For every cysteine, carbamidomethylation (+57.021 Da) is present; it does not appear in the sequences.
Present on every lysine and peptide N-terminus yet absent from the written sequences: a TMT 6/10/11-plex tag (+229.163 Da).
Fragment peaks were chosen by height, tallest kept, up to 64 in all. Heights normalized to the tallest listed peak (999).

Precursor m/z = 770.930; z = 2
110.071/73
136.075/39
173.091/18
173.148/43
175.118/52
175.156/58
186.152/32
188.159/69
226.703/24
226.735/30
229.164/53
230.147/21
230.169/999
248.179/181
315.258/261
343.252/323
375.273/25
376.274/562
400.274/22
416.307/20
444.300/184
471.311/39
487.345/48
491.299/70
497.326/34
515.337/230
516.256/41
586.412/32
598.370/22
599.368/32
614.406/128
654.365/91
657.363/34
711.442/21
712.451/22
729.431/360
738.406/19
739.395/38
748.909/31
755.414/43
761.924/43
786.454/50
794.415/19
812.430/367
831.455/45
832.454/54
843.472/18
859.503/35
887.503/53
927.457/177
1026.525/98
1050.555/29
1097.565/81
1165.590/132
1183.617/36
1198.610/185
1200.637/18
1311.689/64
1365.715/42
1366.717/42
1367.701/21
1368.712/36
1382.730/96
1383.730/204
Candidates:
1. ITAVDGTYDK | 0.99
Calculated monoisotopic mass: 1539.8550 Da | Measured neutral mass: 1539.845 Da | Peptide ends: one end was not made by the enzyme
Labelled peaks: imm Y 136.075, int(TA) 173.091, cleaved tag 230.169, a1 315.258, b1 343.252, y1 376.274, a2 416.307, b2 444.300, a3 487.345, y2 491.299, b3-H2O 497.326, b3 515.337, a4 586.412, b4 614.406, y3 654.365, b5 729.431, y4 755.414, p-H2O^2 761.924, b6 786.454, y5-H2O 794.415, y5 812.430, a7 859.503, b7 887.503, y6 927.457, y7 1026.525, b8 1050.555, y8 1097.565, b9 1165.590, y9 1198.610

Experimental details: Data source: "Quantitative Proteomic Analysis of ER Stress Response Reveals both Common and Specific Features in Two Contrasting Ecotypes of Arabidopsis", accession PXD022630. Organism: Arabidopsis thaliana. The study compares the proteome response to endoplasmic reticulum stress, induced by tunicamycin, in seedlings of two Arabidopsis ecotypes (Col and Ler) differing in stress sensitivity, with a bzip28 bzip60 double mutant in the Col background as a further control. Untreated and treated seedlings were analysed in three biological replicates using TMT isobaric labelling, so each run holds a mix of conditions. Sample details: material: whole seedlings. Digestion was done with trypsin. Acquisition: HCD on Q Exactive.